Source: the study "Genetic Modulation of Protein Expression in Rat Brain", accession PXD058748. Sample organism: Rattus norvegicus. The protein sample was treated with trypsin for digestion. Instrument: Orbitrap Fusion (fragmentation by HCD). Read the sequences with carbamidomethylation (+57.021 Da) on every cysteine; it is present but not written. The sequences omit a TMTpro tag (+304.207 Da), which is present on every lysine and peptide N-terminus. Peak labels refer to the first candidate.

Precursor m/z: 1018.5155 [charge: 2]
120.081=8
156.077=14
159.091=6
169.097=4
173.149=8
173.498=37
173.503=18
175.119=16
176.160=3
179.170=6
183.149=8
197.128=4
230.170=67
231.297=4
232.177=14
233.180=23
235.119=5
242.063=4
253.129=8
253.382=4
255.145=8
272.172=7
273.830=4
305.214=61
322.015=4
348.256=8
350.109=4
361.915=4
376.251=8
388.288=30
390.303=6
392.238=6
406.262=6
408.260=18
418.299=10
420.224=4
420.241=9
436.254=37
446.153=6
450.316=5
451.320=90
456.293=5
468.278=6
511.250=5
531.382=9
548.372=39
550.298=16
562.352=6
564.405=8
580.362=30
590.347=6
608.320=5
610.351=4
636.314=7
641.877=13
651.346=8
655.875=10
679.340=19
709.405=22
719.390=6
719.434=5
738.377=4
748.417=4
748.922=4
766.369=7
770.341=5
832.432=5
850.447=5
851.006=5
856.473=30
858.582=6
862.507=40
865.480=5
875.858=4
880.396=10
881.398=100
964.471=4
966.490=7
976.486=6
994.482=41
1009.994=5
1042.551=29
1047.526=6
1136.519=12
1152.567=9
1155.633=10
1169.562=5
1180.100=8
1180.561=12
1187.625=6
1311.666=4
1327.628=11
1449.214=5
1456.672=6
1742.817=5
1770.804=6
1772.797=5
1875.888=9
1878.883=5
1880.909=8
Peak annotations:
120.081 imm(F)
159.091 imm(W)
305.214 tag ion
408.260 a1+
436.254 b1+
446.153 int. NESD
451.320 y1+
550.298 b2+
562.352 y2-H2O+
580.362 y2+
651.346 a3+
679.340 b3+
709.405 y3+
738.377 a4+
766.369 b4+
856.473 y4+
881.398 b5+
966.490 a6+
994.482 b6+
1009.994 precursor-NH3++
1042.551 y5+
1152.567 a7+
1155.633 y6+
1180.561 b7+
1327.628 b8+
1456.672 b9+
Assignment: MNESDIWFEEK
P(correct): 0.99
PTMs: only the fixed ones | Formula: C79[13C]14H140N16[15N]4O28S | Theoretical neutral mass: 2035.0218 Da | Error: -2.6 ppm | Intensity explained: 47% | Backbone bonds with an ion: 10 of 10 | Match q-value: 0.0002 | From protein: Sorting nexin-1 (Snx1, Q99N27) | Location: 302-312 | Protein's organism: Rattus norvegicus